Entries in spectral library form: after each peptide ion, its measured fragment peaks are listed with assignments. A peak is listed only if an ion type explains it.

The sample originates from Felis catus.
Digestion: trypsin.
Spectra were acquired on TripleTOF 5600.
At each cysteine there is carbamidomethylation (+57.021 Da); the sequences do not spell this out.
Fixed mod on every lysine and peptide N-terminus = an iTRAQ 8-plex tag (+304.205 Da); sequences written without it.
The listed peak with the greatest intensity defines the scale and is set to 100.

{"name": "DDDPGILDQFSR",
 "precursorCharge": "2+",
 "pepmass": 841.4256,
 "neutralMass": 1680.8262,
 "mz": [175.1191,305.2125,420.2411,520.2593,535.2727,537.2804,632.2845,650.2967,765.3819,917.4357,917.4733,1014.5458,1030.5156,1032.5616,1147.5833,1262.6003,1681.8385],
 "relInt": [14,5,33,5,17,31,4,66,10,5,7,7,5,92,4,14,100],
 "ion": ["y1","tag ion","b1","y4-NH3","b2","y4","b3-H2O","b3","y6","b6","y8-H2O","y9-H2O","b7","y9","y10","y11","p"]}
Estimated confidence: 99%

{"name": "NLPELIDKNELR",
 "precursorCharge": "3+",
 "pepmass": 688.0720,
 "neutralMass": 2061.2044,
 "mz": [288.2008,419.2602,504.3428,514.2659,531.2870,532.3376,758.4388,765.9319,822.4755,879.4939,963.6025,1078.5983,1099.6461,1191.6920,1530.9012,2062.1997],
 "relInt": [44,100,44,8,20,55,23,15,8,11,20,11,8,17,14,22],
 "ion": ["y2","b1","a2","y4-NH3","y4","b2","b4","y10^2+","y11^2+","b10-NH3^2+","y5","y6","b7","y7","y10","p"]}
Estimated confidence: 99%